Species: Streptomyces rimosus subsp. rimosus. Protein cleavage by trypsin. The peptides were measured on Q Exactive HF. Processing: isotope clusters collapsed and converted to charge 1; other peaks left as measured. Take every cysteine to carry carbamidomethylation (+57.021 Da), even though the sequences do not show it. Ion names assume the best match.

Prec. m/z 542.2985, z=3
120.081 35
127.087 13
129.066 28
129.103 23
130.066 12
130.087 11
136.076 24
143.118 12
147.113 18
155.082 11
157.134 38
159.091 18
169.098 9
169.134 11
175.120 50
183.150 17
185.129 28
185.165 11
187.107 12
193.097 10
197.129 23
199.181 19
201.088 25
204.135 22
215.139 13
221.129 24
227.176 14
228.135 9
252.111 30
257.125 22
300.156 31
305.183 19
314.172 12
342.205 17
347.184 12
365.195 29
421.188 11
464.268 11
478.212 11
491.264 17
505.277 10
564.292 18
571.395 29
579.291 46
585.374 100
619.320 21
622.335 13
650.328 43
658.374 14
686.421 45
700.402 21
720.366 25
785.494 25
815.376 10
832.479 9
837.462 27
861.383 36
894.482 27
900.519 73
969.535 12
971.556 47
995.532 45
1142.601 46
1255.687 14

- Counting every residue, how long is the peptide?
  Length: 15 residues.

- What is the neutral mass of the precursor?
  It is 1623.874 Da, since (m/z − 1.00728) × 3 gives that value.

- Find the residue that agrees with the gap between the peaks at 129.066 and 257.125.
  Here the gap is 128.059, a match for glutamine (Q) with its residue mass of 128.059.

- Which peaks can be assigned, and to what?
  175.120 → y1
585.374 → y5
700.402 → y6
837.462 → y7
894.482 → y8
995.532 → y9
1142.601 → y10
1255.687 → y11
129.066 → b2
257.125 → b3
120.081 → imm. F

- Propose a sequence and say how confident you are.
  GAQLIFTGHDPSLLR (0.99)

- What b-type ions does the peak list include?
  b2 and b3.